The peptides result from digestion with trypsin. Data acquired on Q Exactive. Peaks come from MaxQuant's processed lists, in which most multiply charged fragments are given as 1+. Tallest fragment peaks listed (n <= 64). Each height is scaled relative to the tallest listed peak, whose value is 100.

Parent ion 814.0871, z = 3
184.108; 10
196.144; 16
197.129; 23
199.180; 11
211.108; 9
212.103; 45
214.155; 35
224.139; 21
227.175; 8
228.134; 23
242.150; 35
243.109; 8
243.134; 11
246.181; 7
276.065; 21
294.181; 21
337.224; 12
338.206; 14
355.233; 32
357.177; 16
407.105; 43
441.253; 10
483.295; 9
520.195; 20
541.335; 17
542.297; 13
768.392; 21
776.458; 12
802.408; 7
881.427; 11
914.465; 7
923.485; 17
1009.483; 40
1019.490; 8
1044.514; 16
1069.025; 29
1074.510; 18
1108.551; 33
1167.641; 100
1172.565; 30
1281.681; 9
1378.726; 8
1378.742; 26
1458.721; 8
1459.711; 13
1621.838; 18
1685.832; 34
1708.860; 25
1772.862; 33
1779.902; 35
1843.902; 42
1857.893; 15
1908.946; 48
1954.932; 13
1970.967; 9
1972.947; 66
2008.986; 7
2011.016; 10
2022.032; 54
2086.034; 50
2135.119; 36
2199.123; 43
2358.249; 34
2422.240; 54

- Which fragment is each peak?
  a2 at 214.155 | b2-H2O at 224.139 | b2 at 242.150 | y2 at 294.181 | b3-H2O at 337.224 | b3-NH3 at 338.206 | b3 at 355.233 | y3 at 441.253 | y4 at 542.297 | y6 at 768.392 | y10 at 1172.565 | y14-CH4SO at 1621.838 | y14 at 1685.832 | y15-CH4SO at 1708.860 | y15 at 1772.862 | y16-CH4SO at 1779.902 | y16 at 1843.902 | y17-CH4SO at 1908.946 | y17-H2O at 1954.932 | y17 at 1972.947 | y18-CH4SO at 2022.032 | y18 at 2086.034 | y19-CH4SO at 2135.119 | y19 at 2199.123

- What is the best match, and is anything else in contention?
  QLIIEASPM[Oxidation]RLPGYSPETFFK
Confidence: 98%

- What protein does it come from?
  Vitellogenin (NEMVEDRAFT_v1g205229, A7S177), residues 1163 to 1183.

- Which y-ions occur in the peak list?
  y2, y3, y4, y6, y10, y14, y15, y16, y17, y18 and y19.

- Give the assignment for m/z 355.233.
  m/z 355.233: b3, the first 3 residues (QLI), charge 1+.